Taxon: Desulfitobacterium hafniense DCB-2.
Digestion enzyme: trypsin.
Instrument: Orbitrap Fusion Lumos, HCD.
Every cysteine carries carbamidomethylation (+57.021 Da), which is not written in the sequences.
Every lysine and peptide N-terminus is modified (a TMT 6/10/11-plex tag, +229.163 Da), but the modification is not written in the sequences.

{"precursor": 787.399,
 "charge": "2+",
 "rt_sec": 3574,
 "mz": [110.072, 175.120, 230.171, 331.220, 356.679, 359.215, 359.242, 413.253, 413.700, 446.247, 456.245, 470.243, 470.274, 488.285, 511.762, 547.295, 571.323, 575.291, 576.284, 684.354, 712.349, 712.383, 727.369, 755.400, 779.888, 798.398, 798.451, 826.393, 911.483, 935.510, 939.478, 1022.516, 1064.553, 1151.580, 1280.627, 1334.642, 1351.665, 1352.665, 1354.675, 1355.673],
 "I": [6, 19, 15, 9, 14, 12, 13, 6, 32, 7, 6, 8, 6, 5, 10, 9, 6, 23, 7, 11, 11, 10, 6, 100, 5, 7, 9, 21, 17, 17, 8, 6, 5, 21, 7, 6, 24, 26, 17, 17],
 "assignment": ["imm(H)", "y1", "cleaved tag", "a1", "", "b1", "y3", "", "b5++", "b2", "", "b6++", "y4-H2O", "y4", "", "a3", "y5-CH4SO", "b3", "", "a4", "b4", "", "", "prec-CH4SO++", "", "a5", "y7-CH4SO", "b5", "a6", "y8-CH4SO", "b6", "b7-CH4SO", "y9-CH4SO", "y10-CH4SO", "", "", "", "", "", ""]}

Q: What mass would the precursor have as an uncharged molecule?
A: The expression (m/z − 1.00728) × 2 evaluates to 1572.783 Da.

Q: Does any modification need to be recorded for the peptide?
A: Yes, it carries oxidation on M7.

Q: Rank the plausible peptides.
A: ESEHNIM(ox)EALR 0.99

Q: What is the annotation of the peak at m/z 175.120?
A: m/z 175.120 is labelled y1, which refers to the last residue (R), charge 1+.

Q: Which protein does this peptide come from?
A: Glutamate--tRNA ligase (gltX, Q250Q8), residues 51 to 61.

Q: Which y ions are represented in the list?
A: y1, y3 and y4.